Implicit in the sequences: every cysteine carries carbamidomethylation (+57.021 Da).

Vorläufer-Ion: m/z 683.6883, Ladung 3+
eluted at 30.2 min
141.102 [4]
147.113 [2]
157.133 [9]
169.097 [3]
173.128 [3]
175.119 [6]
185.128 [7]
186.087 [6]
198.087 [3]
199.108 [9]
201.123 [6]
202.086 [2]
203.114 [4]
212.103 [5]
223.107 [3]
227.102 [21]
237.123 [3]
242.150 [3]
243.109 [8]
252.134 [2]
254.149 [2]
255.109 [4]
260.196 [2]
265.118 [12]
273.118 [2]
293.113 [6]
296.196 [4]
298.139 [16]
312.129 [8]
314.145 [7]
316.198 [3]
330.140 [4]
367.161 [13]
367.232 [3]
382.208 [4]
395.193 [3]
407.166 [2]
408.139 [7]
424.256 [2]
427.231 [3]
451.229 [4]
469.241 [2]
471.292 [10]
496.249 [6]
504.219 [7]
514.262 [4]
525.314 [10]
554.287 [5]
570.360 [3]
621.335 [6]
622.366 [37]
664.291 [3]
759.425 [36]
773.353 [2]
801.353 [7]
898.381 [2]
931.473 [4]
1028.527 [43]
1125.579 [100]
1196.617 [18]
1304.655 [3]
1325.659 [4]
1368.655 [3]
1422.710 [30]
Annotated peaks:
* 175.119 = y1 +R
* 525.314 = y5
* 622.366 = y6 +P
* 759.425 = y7 +H
* 931.473 = y9 +GD
* 1028.527 = y10 +P
* 1125.579 = y11 +P
* 1196.617 = y12 +A
* 1325.659 = y13 +E
* 1422.710 = y14 +P
* 185.128 = b2 +LA
* 242.150 = b3 +G
* 427.231 = b5 +GQ
* 514.262 = b6 +S
* 554.287 = y11-H2O++
* 496.249 = b6-H2O
* 157.133 = a2
* 141.102 = AP-CO internal
* 169.097 = AP internal
* 173.128 = SI-CO internal
* 186.087 = GQ internal
* 199.108 = PE-CO internal
* 201.123 = SI internal
* 227.102 = PE internal
* 243.109 = GGQ internal
* 252.134 = PPG internal
* 254.149 = GPV internal
* 255.109 = GQS-H2O internal
* 273.118 = GQS internal
* 298.139 = PEA internal
* 314.145 = AGGQ internal
* 330.140 = GGQS internal
* 367.161 = PPGD internal
* 395.193 = PEAP internal
* 407.166 = PGDH internal
* 504.219 = PPGDH internal
Proposed sequence: LAGGQSIPEAPPGDHPPGPVR (high)
PTMs: none
Matched intensity: 79%
Backbone bonds with an ion: 14 of 20
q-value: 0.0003
Neutral mass: 2048.043 Da
Residues whose order the peaks leave open: L1-A2, G4-Q5, G13-D14, P17-V20

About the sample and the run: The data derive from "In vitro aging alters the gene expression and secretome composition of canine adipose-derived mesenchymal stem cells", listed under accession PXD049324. The sample comes from Canis lupus familiaris. Experimental condition: strain: adipose-derived mesenchymal stem cells; material: secretome (conditioned culture medium); health: healthy donor; medium: serum-free DMEM low glucose, 48 h; extract: TCA/deoxycholate protein precipitation, trypsin digest. The proteins underwent trypsin digestion. The mass spectrometer used for acquisition was Q Exactive Plus.